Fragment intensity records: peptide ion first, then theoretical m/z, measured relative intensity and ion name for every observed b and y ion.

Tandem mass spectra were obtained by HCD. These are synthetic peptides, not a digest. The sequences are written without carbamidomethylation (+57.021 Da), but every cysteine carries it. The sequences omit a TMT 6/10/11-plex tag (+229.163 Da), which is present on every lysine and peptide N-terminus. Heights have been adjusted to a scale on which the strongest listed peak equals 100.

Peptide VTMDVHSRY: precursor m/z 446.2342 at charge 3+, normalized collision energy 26
281.64  42 y4++
329.24  6 b1
331.17  49 y5++
338.18  1 y2
388.69  2 y6++
425.21  38 y3
430.29  13 b2
456.74  3 b6++
504.73  2 y8++
561.33  8 b3
562.27  37 y4
661.34  5 y5
676.35  100 b4
775.42  18 b5
1008.46  1 y8

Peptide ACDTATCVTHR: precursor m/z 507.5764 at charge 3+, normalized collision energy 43
156.59  2 y2++
175.12  47 y1
207.12  2 y3++
301.21  25 b1
312.18  16 y2
336.67  4 y5++
413.23  42 y3
461.24  33 b2
512.29  31 y4
576.26  100 b3
672.32  31 y5
677.31  42 b4
748.35  18 b5
773.37  22 y6
844.41  5 y7
849.40  3 b6

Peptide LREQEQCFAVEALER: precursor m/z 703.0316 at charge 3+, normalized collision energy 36
175.12  53 y1
250.18  3 b2++
304.16  3 y2
314.70  3 b3++
343.25  5 b1
378.73  3 b4++
417.25  3 y3
443.25  18 b5++
488.28  32 y4
507.28  24 b6++
587.30  45 b7++
617.33  32 y5
628.40  8 b3
660.83  42 b8++
696.35  100 b9++
716.39  34 y6
745.88  45 b10++
787.43  50 y7
810.41  74 b11++
845.92  29 b12++
882.92  3 y14++
885.50  11 b5
902.47  3 b13++
934.50  32 y8
966.99  21 b14++
1013.56  5 b6
1094.53  24 y9
1173.59  3 b7
1222.59  13 y10

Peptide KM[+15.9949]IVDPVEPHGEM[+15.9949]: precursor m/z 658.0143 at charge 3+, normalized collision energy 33
166.05  24 y1
294.22  4 b1++
295.10  2 y2
352.12  8 y3
367.74  4 b2++
424.28  8 b3++
473.81  8 b4++
489.18  9 y4
531.33  100 b5++
579.85  17 b6++
586.23  37 y5
587.43  5 b1
629.39  28 b7++
693.91  71 b8++
715.27  2 y6
742.43  7 b9++
810.96  2 b10++
911.39  11 y8
1026.42  1 y9
1061.64  4 b5